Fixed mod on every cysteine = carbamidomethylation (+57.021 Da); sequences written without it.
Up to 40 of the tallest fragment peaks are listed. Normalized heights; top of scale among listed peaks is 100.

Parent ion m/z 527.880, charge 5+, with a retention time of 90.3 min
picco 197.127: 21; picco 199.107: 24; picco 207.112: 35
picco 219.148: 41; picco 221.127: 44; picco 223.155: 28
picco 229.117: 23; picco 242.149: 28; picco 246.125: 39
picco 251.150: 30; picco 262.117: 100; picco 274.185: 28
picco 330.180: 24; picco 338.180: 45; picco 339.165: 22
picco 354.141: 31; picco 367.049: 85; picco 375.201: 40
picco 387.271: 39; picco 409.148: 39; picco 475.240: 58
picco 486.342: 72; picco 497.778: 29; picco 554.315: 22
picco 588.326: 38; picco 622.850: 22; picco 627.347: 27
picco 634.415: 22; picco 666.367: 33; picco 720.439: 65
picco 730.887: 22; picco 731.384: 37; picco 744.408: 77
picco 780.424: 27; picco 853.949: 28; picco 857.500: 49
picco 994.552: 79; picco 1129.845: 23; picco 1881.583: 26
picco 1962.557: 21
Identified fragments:
338.180: y2 +YR
475.240: y3 +H
588.326: y4 +L
744.408: y6 +GV
857.500: y7 +L
994.552: y8 +H
497.778: y8 2+
554.315: y9 2+ +I
622.850: y10 2+ +H
666.367: y11 2+ +S
730.887: y12 2+ +E
780.424: y13 2+ +V
853.949: y14 2+ +F
262.117: b2 +FN
375.201: b3 +I
731.384: b6 +QLD
199.107: internal-PT
223.155: internal-HI-CO
229.117: internal-LD
242.149: internal-IQ
251.150: internal-HI
354.141: internal-ESH
Peptide matches: {"FNIQLDPTFVESHIHLGVLHYR": "99%"}
Theoretical neutral mass: 2634.3707 Da | Explained intensity: 56% | Cleavages seen: 15 of 21 | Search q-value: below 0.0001 | Taxon: Nitrospira moscoviensis | Observed mass: 2634.364 Da | Order not fixed by the main ion series: F1-N2, Q4-D6, P7-T8, G17-V18, Y21-R22

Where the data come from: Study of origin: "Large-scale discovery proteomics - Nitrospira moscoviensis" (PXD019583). Organism(s): Nitrospira moscoviensis. The digest was prepared with trypsin. Acquired on Q Exactive.